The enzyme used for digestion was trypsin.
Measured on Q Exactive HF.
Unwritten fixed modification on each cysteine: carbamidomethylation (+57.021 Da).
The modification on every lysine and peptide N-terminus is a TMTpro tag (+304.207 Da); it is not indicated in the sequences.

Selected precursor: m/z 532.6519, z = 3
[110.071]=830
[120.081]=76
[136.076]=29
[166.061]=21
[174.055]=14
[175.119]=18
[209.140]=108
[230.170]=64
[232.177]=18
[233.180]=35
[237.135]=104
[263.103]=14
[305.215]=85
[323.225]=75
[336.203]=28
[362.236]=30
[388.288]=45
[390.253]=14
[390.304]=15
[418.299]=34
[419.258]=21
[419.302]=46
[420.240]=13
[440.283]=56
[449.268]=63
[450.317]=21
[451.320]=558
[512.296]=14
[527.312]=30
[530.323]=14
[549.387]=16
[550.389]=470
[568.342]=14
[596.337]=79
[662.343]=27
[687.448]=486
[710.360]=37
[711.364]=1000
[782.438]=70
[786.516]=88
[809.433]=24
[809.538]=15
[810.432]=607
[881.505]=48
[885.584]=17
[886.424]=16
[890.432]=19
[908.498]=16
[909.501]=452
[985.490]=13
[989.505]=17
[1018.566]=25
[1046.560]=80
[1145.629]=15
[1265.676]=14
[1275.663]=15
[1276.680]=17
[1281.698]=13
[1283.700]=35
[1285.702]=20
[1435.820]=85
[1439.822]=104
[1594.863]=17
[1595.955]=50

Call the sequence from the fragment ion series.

The neutral mass of the precursor (m/z 532.6519, 3+) is 1594.934 Da.

y series | from C-terminus | start H2O + H+ (19.018):
y1 451.320: +432.302 = K(+304.21)
y2 550.389: +99.069 = V
y3 687.448: +137.059 = H
y4 786.516: +99.068 = V
y5 885.584: +99.068 = V
From the last y ion to the whole peptide (MH+): 710.36 = a stretch of undetermined residues

Here is the b series, read from the N-terminus and starting from a proton (1.007):
b1 362.236: +361.229 = G with the terminal +304.21
b2 449.268: +87.032 = S
b3 596.337: +147.069 = F
b4 711.364: +115.027 = D
b5 810.432: +99.068 = V
b6 909.501: +99.069 = V
b7 1046.560: +137.059 = H
b8 1145.629: +99.069 = V
Taking water and the last b ion from MH+ leaves 432.30 = K(+304.21)

The matched sequence, GSFDVVHVK, has a theoretical mass of 1594.933 Da.

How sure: 99%
Peaks accounted for: 451.320 (y1 +K), 550.389 (y2 +V), 687.448 (y3 +H), 786.516 (y4 +V), 885.584 (y5 +V), 362.236 (b1 +G), 449.268 (b2 +S), 596.337 (b3 +F), 711.364 (b4 +D), 810.432 (b5 +V), 909.501 (b6 +V), 1046.560 (b7 +H), 1145.629 (b8 +V), 568.342 (a3), 782.438 (a5), 881.505 (a6), 1018.566 (a7), 209.140 (int VH-CO), 237.135 (int VH), 263.103 (int FD), 336.203 (int VVH), 110.071 (imm(H)), 120.081 (imm(F)), 305.215 (intact tag)